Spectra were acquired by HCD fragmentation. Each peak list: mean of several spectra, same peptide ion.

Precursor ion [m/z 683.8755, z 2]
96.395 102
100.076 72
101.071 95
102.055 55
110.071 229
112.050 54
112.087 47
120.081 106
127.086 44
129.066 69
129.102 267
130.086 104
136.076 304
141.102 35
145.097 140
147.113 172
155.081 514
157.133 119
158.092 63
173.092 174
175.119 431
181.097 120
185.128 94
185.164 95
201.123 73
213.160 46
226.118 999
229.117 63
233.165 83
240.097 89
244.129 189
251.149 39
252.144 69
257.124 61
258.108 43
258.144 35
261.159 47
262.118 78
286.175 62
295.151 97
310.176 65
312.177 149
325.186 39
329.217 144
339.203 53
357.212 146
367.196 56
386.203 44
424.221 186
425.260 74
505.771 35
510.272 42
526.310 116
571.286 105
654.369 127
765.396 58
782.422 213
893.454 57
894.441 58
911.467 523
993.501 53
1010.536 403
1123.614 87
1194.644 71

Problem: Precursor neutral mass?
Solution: The value is 1365.736 Da, the product of (m/z − 1.00728) and 2.

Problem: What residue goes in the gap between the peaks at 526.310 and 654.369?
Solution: Delta = 128.059; match: glutamine (Q) (residue mass 128.059).

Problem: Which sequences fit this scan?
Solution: ATALVEQQTLHR
Confidence in the match: high, 99%

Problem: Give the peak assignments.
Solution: b3-H2O (226.12); y7 (911.47); b2-H2O (155.08); y1 (175.12); y8 (1010.54); imm H (110.07); y6 (782.42); b3 (244.13); b2 (173.09); y2 (312.18); b4 (357.21); a4 (329.22); a2 (145.10); y5 (654.37); internal-AL-CO (157.13); y4 (526.31); y2-NH3 (295.15); imm Q (101.07); internal-LV-CO (185.16); internal-AL (185.13); internal-EQ-H2O (240.10); y9 (1123.61); y3 (425.26); internal-VE-CO (201.12); y10 (1194.64); internal-VE (229.12); y1-NH3 (158.09); internal-TAL (286.18); internal-QQ (257.12); y6-NH3 (765.40); y7-NH3 (894.44); y7-H2O (893.45); imm E (102.06); b4-H2O (339.20); y8-NH3 (993.50); imm R-NH3 (112.09); internal-LV (213.16); internal-EQ (258.11); internal-LH (251.15); y8^2 (505.77)

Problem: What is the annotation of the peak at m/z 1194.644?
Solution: You are looking at y10 at m/z 1194.644, which corresponds to the last 10 residues (ALVEQQTLHR), charge 1+.

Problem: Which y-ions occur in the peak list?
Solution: y1, y2, y3, y4, y5, y6, y7, y8, y9 and y10.

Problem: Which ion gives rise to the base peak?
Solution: m/z 226.118 is due to b3-H2O, that is, the first 3 residues (ATA), charge 1+ after loss of water.

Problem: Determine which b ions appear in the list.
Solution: b2, b3 and b4.